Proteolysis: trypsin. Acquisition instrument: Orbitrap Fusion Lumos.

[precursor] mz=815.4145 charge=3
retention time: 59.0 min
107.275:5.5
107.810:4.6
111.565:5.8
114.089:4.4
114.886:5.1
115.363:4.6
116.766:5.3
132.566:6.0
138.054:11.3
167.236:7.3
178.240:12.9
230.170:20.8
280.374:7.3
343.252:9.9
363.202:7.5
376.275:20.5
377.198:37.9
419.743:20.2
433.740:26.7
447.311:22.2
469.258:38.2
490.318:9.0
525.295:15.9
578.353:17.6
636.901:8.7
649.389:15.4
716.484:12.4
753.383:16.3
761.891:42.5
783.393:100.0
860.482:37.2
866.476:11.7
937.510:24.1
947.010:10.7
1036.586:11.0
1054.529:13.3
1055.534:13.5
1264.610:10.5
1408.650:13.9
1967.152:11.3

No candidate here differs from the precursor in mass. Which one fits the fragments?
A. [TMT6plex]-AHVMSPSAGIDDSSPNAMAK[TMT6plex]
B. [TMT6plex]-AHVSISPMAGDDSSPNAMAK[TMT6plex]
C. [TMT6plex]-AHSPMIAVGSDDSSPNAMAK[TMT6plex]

Option C, [TMT6plex]-AHSPMIAVGSDDSSPNAMAK[TMT6plex].

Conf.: 0.99
Ions assigned: 230.170 -> intact tag, 376.275 -> y1, 377.198 -> b5++, 433.740 -> b6++, 447.311 -> y2, 469.258 -> b7++, 525.295 -> b3, 578.353 -> y3, 649.389 -> y4, 753.383 -> b5, 860.482 -> y6, 866.476 -> b6, 937.510 -> b7, 1036.586 -> b8, 1264.610 -> y10, 1408.650 -> y12